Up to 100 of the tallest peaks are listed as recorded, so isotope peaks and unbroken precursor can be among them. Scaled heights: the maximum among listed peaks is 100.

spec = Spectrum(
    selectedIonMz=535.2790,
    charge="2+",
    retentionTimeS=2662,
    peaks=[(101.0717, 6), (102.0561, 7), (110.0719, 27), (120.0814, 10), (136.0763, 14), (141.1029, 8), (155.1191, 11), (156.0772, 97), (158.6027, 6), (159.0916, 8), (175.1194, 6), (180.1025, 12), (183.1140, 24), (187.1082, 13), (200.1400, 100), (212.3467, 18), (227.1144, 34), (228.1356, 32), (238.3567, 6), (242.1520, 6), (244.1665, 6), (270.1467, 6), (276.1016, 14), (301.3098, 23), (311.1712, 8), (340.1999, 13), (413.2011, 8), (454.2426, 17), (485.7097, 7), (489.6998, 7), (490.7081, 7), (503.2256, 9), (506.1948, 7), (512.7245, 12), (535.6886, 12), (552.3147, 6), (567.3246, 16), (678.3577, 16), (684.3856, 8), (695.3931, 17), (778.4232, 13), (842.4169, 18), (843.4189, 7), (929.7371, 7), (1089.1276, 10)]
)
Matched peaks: 156.0772 y1, 227.1144 y2, 340.1999 y3, 454.2426 y4, 567.3246 y5, 695.3931 y6, 842.4169 y7, 228.1356 b2, 503.2256 b4, 678.3577 y6-NH3, 778.4232 y7-CH4SO, 413.2011 y7-NH3²⁺, 311.1712 b3-CH4SO, 552.3147 b5-CH4SO, 200.1400 a2, 242.1520 internal-QL, 276.1016 internal-M(ox)Q, 101.0717 imm Q, 110.0719 imm H, 843.4189 y7 isotope
Proposed sequence: NLM(ox)QLNLAH 99%
Modified residues: oxidation on M3 | Molecular formula: C45H76N14O14S | Mass error: +4.5 ppm | Bonds covered: 7 of 8 | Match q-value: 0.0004 | Source protein: Prolargin (PRELP, P51888) | Position in protein: 222-230 | Protein's organism: Homo sapiens | Order taken from the database: N1-L2

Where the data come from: The sample originates from Homo sapiens. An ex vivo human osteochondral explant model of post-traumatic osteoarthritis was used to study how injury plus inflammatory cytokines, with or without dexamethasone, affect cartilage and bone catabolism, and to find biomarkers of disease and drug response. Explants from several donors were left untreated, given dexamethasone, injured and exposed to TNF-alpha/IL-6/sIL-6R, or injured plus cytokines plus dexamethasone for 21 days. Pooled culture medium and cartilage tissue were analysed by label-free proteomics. The sample: material: articular cartilage; clinical group: normal (Collins grade 0-1); treatment: no treatment; time: 21 days culture; medium: low-glucose phenol red-free DMEM. Proteins were digested with trypsin. Instrument: Q Exactive HF-X, HCD.